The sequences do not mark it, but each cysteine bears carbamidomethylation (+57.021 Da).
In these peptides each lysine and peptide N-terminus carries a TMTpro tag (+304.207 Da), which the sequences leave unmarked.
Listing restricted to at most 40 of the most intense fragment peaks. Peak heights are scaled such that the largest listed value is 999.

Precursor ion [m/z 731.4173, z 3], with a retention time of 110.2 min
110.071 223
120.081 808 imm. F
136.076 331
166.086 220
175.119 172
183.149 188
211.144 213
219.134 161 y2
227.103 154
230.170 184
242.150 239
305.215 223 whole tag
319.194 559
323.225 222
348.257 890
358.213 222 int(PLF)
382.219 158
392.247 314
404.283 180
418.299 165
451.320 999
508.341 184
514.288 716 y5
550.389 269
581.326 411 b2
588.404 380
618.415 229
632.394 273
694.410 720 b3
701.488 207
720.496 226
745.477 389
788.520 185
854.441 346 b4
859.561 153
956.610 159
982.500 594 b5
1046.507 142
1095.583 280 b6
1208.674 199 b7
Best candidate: FELCQLLPLFLPPTTV (99%)
Modified residues: only the fixed ones
Molecular formula: C99[13C]7H167N19[15N]2O26S
Calculated mass: 2191.2287 Da
Backbone bonds with an ion: 8 of 15
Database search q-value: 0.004
Protein: Neurochondrin (Ncdn, O35095)
Taxon: Rattus norvegicus
Specificity: one end was not made by the enzyme

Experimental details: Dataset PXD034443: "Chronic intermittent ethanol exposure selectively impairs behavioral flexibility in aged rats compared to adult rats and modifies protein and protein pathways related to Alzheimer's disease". Sampled organism(s): Rattus norvegicus. The sample: material: hippocampus; time: young adult (8 weeks old at start); tmt mix: ethanol gavage and water gavage rats; fraction: 2. Enzyme: trypsin. Spectra from Q Exactive HF.